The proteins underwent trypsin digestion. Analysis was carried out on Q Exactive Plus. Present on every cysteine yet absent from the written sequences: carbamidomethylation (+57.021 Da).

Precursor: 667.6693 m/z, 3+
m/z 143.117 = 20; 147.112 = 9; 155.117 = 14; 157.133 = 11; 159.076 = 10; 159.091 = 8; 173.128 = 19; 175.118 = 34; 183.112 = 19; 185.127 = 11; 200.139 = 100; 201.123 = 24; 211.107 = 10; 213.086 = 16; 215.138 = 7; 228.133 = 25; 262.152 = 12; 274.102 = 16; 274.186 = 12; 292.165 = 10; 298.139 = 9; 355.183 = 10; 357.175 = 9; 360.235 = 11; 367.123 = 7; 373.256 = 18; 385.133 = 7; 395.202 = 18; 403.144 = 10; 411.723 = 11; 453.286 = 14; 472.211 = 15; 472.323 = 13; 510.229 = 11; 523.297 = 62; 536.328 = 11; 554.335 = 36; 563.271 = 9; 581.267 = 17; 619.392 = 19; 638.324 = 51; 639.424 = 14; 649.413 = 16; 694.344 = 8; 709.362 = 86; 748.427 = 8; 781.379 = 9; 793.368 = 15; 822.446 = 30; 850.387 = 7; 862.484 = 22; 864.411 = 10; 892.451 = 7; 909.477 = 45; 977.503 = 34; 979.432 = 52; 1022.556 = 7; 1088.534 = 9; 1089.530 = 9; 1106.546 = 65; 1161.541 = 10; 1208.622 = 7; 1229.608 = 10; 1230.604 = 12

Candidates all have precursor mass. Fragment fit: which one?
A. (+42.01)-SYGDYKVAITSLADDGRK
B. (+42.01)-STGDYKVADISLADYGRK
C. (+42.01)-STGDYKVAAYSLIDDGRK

Answer: B

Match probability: 0.99
Assigned peaks: y1 at 147.112, b2-H2O at 213.086, y4^2 at 262.152, internal TGD at 274.102, y6^2 at 355.183, y3 at 360.235, b4-H2O at 385.133, b4 at 403.144, y7^2 at 411.723, y4 at 523.297, b11-H2O^2 at 581.267, y5 at 638.324, y6 at 709.362, b7 at 793.368, y7 at 822.446, b8 at 864.411, y8-NH3 at 892.451, y8 at 909.477, b9 at 979.432, y9 at 1022.556, b11-H2O at 1161.541, y11 at 1208.622